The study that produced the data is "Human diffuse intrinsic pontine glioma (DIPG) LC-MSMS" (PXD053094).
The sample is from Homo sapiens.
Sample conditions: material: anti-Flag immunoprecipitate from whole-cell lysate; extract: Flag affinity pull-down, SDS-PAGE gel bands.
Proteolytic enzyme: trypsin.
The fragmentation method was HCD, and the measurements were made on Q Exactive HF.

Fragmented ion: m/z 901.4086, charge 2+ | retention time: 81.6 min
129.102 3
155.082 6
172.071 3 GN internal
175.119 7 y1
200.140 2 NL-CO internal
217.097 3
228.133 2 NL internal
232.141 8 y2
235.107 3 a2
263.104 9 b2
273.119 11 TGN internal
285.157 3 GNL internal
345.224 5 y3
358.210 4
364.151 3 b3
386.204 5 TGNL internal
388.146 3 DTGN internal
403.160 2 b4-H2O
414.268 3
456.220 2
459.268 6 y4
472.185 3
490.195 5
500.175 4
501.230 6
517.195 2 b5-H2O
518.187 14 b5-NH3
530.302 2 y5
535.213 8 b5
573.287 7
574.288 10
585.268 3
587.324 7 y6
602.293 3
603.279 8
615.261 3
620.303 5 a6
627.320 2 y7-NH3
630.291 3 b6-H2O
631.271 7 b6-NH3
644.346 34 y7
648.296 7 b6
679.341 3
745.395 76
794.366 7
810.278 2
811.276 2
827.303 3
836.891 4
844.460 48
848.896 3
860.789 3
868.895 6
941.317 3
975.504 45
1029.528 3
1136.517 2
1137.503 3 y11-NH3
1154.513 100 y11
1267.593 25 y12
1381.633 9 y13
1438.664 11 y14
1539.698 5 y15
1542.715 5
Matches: {"FDTGNLC[Trioxidation]M[Oxidation]VIGGANLGR": "high"}
Mods: trioxidation on C7 and oxidation on M8
Molecular formula: C73H120N22O27S2
Explained intensity: 53%
Bonds covered: 12 of 16
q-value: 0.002
Source protein: Small ribosomal subunit protein eS4, Y isoform 1 (RPS4Y1, P22090)
Location: 175-191
Organism: Homo sapiens
Order not fixed by the main ion series: F1-D2, C7-I10